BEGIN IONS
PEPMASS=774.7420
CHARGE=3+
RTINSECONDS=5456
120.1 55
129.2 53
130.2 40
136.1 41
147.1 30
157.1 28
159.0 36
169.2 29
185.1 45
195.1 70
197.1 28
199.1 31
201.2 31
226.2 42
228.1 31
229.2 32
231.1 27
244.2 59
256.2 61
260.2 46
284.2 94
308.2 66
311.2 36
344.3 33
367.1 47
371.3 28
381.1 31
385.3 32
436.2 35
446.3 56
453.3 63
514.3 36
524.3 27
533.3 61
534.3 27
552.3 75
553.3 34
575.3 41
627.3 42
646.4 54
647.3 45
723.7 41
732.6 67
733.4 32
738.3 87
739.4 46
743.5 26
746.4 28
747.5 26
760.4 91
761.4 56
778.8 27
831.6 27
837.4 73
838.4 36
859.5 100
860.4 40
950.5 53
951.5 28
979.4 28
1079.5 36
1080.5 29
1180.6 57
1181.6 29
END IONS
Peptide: GHIPGALNVPWTELVYEGELK
Posterior probability: 99%
Not ruled out: none found
Chemical formula: C108H164N26O31; Monoisotopic mass: 2321.2056 Da; Precursor mass error: -0.6 ppm; Explained intensity: 51%; Bonds covered: 15 of 20; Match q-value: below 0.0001; Neutral mass: 2321.204 Da; Residues the ladder does not order: G1-H2, P4-A6, P10-W11, G18-E19
Ions assigned: imm Y 136.1; y1+ 147.1; imm W 159.0; b2+ 195.1; y2+ 260.2; b3+ 308.2; y3-H2O+ 371.3; y4+ 446.3; b6+ 533.3; b6+ isotope 534.3; y5+ 575.3; b7+ 646.4; y12++ 732.6; y6+ 738.3; y6+ isotope 739.4; b14++ 743.5; b8+ 760.4; b8+ isotope 761.4; a9+ 831.6; y7+ 837.4; y7+ isotope 838.4; b9+ 859.5; b9+ isotope 860.4; y8+ 950.5; y8+ isotope 951.5; y9+ 1079.5; y9+ isotope 1080.5; y10+ 1180.6; y10+ isotope 1181.6

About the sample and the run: Sample details: organism: Salmonella enterica serovar Typhimurium; material: cells; medium: M9CA medium with glucose. Enzymatic digestion was performed using trypsin. Spectra from Orbitrap Fusion Lumos. Fragment masses are of low resolution, good to about 0.5 m/z.